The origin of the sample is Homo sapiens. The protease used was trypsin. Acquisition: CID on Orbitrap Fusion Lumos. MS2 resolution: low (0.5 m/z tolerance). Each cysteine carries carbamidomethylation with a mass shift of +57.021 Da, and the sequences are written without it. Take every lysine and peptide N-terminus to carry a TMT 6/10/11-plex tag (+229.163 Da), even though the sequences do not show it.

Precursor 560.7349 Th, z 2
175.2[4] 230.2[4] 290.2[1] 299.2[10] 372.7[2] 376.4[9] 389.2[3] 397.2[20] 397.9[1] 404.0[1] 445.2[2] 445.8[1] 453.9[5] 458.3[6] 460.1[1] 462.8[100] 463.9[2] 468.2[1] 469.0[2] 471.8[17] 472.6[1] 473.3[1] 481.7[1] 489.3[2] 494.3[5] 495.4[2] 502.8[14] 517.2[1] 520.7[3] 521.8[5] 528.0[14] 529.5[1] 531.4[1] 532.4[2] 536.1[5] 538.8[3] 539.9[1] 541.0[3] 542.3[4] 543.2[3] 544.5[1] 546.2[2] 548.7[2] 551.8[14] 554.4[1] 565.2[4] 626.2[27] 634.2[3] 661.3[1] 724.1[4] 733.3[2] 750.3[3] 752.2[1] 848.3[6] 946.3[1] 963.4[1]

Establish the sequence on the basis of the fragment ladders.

The precursor's neutral mass is 1119.455 Da, given m/z 560.7349 and charge 2+.

y series, C-terminal end first, starting from the mass of water plus a proton (19.018):
y1 175.2: +156.2 = R
y2 290.2: +115.0 = D
y3 389.2: +99.0 = V
Between the last y ion and the whole peptide (MH+): 731.3 = a gap of unknown composition

Starting from a proton (1.007), the b series reads from the N-terminus:
b(n) 397.2: +396.2 = a gap of unknown composition
b(n) 494.3: +97.1 = P
b(n) 565.2: +70.9 = A

The complement of y 389.2 lies 167.1 from b 565.2: a gap of unknown composition

Result: [gap 396.2]PA[gap 167.1]VDR, incomplete where a mass is shown.

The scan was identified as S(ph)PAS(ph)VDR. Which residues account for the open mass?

396.2: (tmt)-S(ph), 396.161 by calculation
167.1: S(ph), 166.998 by calculation
The whole peptide comes to 1119.457 Da, against 1119.455 measured.

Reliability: very strong, 99%
Matched peaks: 175.2 (y1) | 290.2 (y2) | 389.2 (y3) | 397.2 (b1) | 458.3 (y4-H3PO4) | 494.3 (b2) | 495.4 (b2 M+1) | 551.8 (parent-H2O 2+) | 565.2 (b3) | 626.2 (y6-H3PO4) | 634.2 (b4-H3PO4) | 848.3 (b6-H3PO4)